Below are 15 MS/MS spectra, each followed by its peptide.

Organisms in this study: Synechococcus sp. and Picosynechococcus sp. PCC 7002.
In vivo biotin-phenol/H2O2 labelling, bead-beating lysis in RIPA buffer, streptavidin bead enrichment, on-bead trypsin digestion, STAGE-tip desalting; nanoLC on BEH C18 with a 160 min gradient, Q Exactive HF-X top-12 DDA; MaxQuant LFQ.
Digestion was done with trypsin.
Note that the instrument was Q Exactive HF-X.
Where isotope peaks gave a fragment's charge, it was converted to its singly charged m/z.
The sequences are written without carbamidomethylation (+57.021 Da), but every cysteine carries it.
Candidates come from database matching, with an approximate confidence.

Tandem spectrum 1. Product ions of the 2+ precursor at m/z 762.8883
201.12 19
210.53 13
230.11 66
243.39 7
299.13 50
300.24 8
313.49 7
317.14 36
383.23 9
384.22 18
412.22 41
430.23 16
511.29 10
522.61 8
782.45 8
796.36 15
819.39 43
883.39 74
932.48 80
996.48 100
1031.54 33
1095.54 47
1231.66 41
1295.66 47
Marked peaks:
y7: 796.36
y8: 883.39
y9: 996.48
y10: 1095.54
y12: 1295.66
b2: 230.11
b3: 317.14
b4: 430.23
b10: 1031.54
y8-CH4SO: 819.39
y9-CH4SO: 932.48
y12-CH4SO: 1231.66
b3-H2O: 299.13
b4-H2O: 412.22
b5-H2O: 511.29
internal SL: 201.12
Potential peptides:
#1 TQSLVISSQSM[+15.9949]TAR - high
PTMs: oxidation on M11

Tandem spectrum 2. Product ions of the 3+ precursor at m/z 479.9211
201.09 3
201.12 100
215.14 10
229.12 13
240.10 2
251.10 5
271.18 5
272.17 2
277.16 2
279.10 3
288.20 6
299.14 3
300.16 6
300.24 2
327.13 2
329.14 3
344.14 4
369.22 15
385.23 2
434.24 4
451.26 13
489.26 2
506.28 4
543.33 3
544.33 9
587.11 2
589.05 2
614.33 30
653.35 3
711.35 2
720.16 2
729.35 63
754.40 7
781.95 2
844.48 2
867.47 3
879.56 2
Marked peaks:
y2: 272.17
y3: 369.22
y4: 506.28
y5: 653.35
y6: 754.40
y7: 867.47
y7(2+): 434.24
y4-NH3: 489.26
a2: 215.14
Potential peptides:
#1 EIAEQITFHPPR - fairly high
PTMs: none

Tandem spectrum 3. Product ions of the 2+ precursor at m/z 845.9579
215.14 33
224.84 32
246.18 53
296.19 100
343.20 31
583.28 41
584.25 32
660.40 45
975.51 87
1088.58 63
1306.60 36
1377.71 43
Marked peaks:
y2: 246.18
y9: 975.51
y10: 1088.58
y13: 1377.71
b2: 215.14
b3-H2O: 296.19
internal TVAA: 343.20
Potential peptides:
#1 ITVAAM[+15.9949]INSQSAEIVK - fairly high
PTMs: oxidation on M6

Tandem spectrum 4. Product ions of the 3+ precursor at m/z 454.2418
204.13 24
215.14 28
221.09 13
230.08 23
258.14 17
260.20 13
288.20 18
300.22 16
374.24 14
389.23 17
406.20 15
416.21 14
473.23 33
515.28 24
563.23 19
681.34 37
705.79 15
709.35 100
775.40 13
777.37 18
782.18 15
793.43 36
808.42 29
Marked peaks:
y2: 204.13
y4: 416.21
y5: 473.23
b5: 515.28
b5(2+): 258.14
b7: 775.40
Potential peptides:
#1 KSGELPYLGPDGK - fairly high
PTMs: none

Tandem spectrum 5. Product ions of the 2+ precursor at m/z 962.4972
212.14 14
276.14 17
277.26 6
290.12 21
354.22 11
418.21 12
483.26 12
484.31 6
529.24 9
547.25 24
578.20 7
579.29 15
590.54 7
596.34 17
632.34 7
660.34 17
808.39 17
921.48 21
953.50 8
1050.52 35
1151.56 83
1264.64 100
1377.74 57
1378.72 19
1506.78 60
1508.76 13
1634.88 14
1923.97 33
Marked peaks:
y5: 579.29
y7: 808.39
y8: 921.48
y9: 1050.52
y10: 1151.56
y11: 1264.64
y12: 1377.74
y13: 1506.78
y14: 1634.88
b3: 290.12
b4: 418.21
b5: 547.25
b6: 660.34
b4-CH4SO: 354.22
b5-CH4SO: 483.26
b5-H2O: 529.24
b6-CH4SO: 596.34
a6: 632.34
precursor-H2O(2+): 953.50
precursor: 1923.97
internal M[+15.9949]K: 276.14
internal KEIL: 484.31
Potential peptides:
#1 AAM[+15.9949]KEILTEIQTGEFAR - high
PTMs: oxidation on M3

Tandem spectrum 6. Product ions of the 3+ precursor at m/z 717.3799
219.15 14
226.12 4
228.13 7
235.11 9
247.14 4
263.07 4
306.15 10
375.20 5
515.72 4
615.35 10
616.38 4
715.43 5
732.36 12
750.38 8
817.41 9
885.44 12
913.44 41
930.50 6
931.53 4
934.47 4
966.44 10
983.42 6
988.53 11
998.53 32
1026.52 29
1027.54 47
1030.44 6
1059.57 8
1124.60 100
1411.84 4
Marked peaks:
y5: 615.35
y7: 817.41
y8: 930.50
y9: 1027.54
y10: 1124.60
b6: 750.38
b7: 913.44
b8: 1026.52
b17(2+): 988.53
b6-H2O: 732.36
a7: 885.44
a8: 998.53
Potential peptides:
#1 RYETLSYLPPLSDQQIAR - fairly high
PTMs: none

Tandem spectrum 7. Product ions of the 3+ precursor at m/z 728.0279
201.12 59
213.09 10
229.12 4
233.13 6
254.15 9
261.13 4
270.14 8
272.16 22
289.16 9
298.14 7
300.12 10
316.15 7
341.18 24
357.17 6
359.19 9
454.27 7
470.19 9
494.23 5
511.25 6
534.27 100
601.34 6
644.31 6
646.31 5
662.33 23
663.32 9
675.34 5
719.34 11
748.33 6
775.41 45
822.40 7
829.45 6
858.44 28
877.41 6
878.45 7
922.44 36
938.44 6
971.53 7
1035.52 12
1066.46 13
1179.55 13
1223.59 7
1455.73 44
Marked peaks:
y4: 534.27
y5: 662.33
y6: 775.41
y7: 922.44
y8: 1035.52
y10: 1223.59
b2: 201.12
b3: 272.16
b4: 359.19
y5-H2O: 644.31
y7-CH4SO: 858.44
y8-CH4SO: 971.53
b3-H2O: 254.15
b4-H2O: 341.18
b5-H2O: 454.27
internal PD: 213.09
internal IM[+15.9949]-CO: 233.13
internal IM[+15.9949]: 261.13
internal PDS: 300.12
Potential peptides:
#1 SLASISTPDSSTIM[+15.9949]IQPFDR - fairly high
PTMs: oxidation on M14

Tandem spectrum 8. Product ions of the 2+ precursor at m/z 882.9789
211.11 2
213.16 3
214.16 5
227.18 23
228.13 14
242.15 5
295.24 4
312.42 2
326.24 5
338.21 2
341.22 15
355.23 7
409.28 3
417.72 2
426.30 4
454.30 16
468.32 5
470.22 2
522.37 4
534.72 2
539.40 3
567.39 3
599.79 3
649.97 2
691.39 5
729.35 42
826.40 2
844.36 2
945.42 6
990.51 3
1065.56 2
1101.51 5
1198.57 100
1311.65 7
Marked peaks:
y11: 1198.57
y11(2+): 599.79
y12: 1311.65
b2: 227.18
b3: 341.22
b4: 454.30
b5: 567.39
a4: 426.30
internal LN: 228.13
Potential peptides:
#1 ILNLLSTM[+15.9949]TVGQM[+15.9949]LAK - fairly high
PTMs: oxidation on M8 and oxidation on M13

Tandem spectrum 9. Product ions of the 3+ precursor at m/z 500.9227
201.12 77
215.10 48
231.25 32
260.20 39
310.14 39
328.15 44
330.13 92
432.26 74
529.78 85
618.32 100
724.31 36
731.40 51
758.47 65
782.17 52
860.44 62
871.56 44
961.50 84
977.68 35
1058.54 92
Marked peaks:
y3: 432.26
y5: 618.32
y6: 731.40
y7: 860.44
y8: 961.50
y9: 1058.54
y9(2+): 529.78
b2: 215.10
b3: 330.13
internal PTE-H2O: 310.14
internal PTE: 328.15
Potential peptides:
#1 VDDIPTEIADKER - high
PTMs: none

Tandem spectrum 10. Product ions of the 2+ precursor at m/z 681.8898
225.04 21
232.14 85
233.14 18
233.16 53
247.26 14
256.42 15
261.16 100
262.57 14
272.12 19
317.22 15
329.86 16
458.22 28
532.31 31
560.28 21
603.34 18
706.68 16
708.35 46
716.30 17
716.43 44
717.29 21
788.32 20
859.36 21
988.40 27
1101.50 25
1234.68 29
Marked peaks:
y3: 317.22
y5: 532.31
y6: 603.34
y7: 716.43
y11: 1234.68
Potential peptides:
#1 KYNQILASQGLK - fairly high
PTMs: none

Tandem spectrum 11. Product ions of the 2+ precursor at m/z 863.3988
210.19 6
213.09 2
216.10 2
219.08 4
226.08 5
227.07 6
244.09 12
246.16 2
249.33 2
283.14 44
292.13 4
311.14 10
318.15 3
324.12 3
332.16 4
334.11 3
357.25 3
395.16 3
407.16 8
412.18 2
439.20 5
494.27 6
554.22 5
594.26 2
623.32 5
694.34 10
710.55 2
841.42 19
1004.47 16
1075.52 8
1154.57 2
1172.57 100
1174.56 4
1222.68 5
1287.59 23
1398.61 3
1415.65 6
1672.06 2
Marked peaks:
y2: 246.16
y4: 494.27
y5: 623.32
y6: 694.34
y7: 841.42
y8: 1004.47
y9: 1075.52
y10: 1172.57
y11: 1287.59
y12: 1415.65
b2: 311.14
b3: 439.20
b4: 554.22
y10-H2O: 1154.57
y12-NH3: 1398.61
a2: 283.14
internal DP: 213.09
internal QD-CO: 216.10
internal QD: 244.09
internal YQ: 292.13
internal PAY: 332.16
internal YQD: 407.16
internal QDPA: 412.18
Potential peptides:
#1 FYQDPAYFAETFAR - high
PTMs: none

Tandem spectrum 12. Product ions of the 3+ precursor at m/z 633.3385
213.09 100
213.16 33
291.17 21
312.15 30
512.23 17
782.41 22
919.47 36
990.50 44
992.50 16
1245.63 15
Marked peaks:
y3: 291.17
y7: 782.41
y8: 919.47
y9: 990.50
b2: 213.16
internal PD: 213.09
internal VPD: 312.15
internal PDVEA: 512.23
Potential peptides:
#1 IVPDVEAAIAHINTYGSK - fairly high
PTMs: none

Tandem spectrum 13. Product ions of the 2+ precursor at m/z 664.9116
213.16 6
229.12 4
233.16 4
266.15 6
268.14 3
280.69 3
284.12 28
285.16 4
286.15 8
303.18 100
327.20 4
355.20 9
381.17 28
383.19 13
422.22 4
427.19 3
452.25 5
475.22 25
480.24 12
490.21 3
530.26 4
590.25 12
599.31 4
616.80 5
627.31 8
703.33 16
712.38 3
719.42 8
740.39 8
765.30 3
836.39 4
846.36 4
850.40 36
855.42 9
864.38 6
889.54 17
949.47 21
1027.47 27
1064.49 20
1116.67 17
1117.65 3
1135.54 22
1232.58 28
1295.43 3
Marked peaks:
y4: 422.22
y7: 719.42
y9: 889.54
y12: 1116.67
b2: 213.16
b4: 327.20
Potential peptides:
#1 VLGGIGIAIISTSK - fairly high
PTMs: none

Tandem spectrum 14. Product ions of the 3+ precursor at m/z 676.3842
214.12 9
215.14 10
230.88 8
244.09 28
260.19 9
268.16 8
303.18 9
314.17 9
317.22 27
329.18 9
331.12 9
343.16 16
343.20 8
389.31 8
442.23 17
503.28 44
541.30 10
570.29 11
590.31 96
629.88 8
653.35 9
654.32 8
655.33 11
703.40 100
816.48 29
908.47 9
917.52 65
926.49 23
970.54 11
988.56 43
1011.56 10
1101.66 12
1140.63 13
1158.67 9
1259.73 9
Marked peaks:
y2: 260.19
y3: 317.22
y5: 503.28
y6: 590.31
y7: 703.40
y8: 816.48
y9: 917.52
y10: 988.56
y11: 1101.66
y12: 1158.67
y13: 1259.73
b3: 314.17
b5: 442.23
b6: 541.30
b7: 655.33
b10: 926.49
y10-H2O: 970.54
b10-H2O: 908.47
internal VN: 214.12
internal LT: 215.14
internal DGA: 244.09
internal NLT: 329.18
internal VDGA: 343.16
Potential peptides:
#1 VVDGAVNLTGIATLLSGEGLK - high
PTMs: none

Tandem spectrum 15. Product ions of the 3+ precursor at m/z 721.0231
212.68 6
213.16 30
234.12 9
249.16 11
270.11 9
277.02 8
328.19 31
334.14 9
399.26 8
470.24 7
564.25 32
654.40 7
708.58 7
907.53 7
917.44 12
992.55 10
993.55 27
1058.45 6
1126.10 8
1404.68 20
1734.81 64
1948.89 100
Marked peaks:
y5: 564.25
y12: 1404.68
y15: 1734.81
y16(2+): 917.44
y17: 1948.89
b2: 213.16
b3: 328.19
Potential peptides:
#1 LVDVSQDVIVREEDCGTAR - fairly high
PTMs: only the fixed ones